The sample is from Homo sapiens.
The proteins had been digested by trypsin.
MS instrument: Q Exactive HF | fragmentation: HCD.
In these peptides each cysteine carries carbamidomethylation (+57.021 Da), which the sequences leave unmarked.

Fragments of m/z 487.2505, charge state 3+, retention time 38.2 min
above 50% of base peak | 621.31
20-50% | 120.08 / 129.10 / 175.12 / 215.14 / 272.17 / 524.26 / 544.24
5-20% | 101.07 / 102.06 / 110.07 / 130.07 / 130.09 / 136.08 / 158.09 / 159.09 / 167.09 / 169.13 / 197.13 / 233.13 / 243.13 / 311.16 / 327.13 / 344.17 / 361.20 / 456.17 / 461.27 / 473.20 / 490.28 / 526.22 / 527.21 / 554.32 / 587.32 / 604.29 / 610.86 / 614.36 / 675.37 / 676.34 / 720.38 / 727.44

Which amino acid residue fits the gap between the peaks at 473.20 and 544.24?
The gap is 71.04, which matches alanine (A), residue mass 71.04.

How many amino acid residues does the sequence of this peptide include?
The peptide has 12 residues.

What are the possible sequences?
QDTQAPVVPYWR (near certain, 99%)

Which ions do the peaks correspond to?
101.07 [a1] | 136.08 [imm(Y)] | 158.09 [y1-NH3] | 159.09 [imm(W)] | 169.13 [int PV-CO] | 175.12 [y1] | 197.13 [int PV] | 311.16 [y4²⁺] | 327.13 [b3-H2O] | 344.17 [y2-NH3] | 361.20 [y2] | 456.17 [b4-NH3] | 473.20 [b4] | 524.26 [y3] | 526.22 [b5-H2O] | 527.21 [b5-NH3] | 544.24 [b5] | 604.29 [y4-NH3] | 621.31 [y4] | 720.38 [y5]